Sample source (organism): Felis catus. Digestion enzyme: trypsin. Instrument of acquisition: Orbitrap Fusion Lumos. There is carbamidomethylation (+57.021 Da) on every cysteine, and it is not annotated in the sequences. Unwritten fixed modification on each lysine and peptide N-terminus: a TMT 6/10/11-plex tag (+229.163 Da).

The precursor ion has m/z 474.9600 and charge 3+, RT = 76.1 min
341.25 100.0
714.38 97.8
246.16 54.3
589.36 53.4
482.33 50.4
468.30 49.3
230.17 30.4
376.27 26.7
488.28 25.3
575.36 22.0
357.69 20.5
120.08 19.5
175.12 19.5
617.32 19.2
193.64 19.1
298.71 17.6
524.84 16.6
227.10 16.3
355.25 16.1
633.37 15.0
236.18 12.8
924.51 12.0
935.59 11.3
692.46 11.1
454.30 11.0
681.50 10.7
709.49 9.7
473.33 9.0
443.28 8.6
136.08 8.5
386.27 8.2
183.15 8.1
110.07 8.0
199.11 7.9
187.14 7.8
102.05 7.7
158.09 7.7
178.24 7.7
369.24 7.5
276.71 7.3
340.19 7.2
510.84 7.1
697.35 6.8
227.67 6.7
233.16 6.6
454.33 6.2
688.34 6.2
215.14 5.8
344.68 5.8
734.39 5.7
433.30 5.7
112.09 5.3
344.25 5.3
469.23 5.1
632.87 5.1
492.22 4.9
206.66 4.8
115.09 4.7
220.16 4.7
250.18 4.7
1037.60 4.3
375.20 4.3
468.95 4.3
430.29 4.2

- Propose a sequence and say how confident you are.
  RIPIPELEAR - 99%

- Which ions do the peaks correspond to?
  y6 = 714.38, y2 = 246.16, b8²⁺ = 589.36, b2-NH3 = 482.33, b6²⁺ = 468.30, tag ion = 230.17, y4 = 488.28, y6²⁺ = 357.69, y1 = 175.12, y5 = 617.32, b1²⁺ = 193.64, b3²⁺ = 298.71, b7²⁺ = 524.84, internal PE = 227.10, b4²⁺ = 355.25, y8 = 924.51, b6 = 935.59, b4-NH3 = 692.46, a4 = 681.50, b4 = 709.49, b1 = 386.27, internal PE-CO = 199.11, imm(E) = 102.05, y1-NH3 = 158.09, internal IPE = 340.19, y6-NH3 = 697.35, imm(R-NH3) = 112.09, internal PELE = 469.23, b2²⁺ = 250.18, y9 = 1037.60, y3 = 375.20, parent-H2O³⁺ = 468.95

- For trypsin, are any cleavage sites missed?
  1 (after R1).

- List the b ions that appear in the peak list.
  b1, b2, b3, b4, b6, b7 and b8.

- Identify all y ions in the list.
  y1, y2, y3, y4, y5, y6, y8 and y9.

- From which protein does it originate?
  Mitochondrial-processing peptidase subunit beta (PMPCB, A0ABI7XW26), residues 432 to 441.